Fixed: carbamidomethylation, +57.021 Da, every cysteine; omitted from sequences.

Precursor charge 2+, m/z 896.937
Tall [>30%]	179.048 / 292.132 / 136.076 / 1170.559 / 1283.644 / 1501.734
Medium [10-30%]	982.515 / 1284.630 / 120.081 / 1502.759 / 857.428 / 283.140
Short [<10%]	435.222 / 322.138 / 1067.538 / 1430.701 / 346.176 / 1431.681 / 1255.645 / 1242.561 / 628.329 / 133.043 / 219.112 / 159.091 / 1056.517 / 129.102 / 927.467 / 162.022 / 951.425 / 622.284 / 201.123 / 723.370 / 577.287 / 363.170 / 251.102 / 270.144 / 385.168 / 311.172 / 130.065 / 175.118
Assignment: ISYAVQGAHEGGIFALC, probability 99%
Modified residues: only the fixed ones
Formula: C80H121N21O24S
Monoisotopic mass: 1791.8614 Da
Matched intensity: 70%
Bonds covered: 9 of 16
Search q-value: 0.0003
Source protein: Echinoderm microtubule-associated protein-like 1 (Eml1, Q05BC3)
Protein's organism: Mus musculus
Specificity: one end was not made by the enzyme
Residues whose order the peaks leave open: I1-S2, Y3-A4, V5-H9
Ions assigned: 179.048 = y1, 292.132 = y2, 363.170 = y3, 201.123 = b2, 435.222 = b4, 927.467 = b9, 1056.517 = b10, 1170.559 = b12, 1283.644 = b13, 1430.701 = b14, 1501.734 = b15, 1242.561 = y12-NH3, 346.176 = b3-H2O, 1255.645 = a13, 219.112 = internal-FA, 251.102 = internal-SY, 322.138 = internal-SYA, 120.081 = imm. F, 133.043 = imm. C(cam), 136.076 = imm. Y

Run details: Sample organism: Mus musculus. Experimental condition: strain: Neuro2A; material: cells; genotype: BioID-EML1 wild type; treatment: biotin; dose: 0.05 mM; extract: streptavidin pull-down of biotinylated proteins. Enzyme: trypsin. These are HCD spectra acquired on Q Exactive.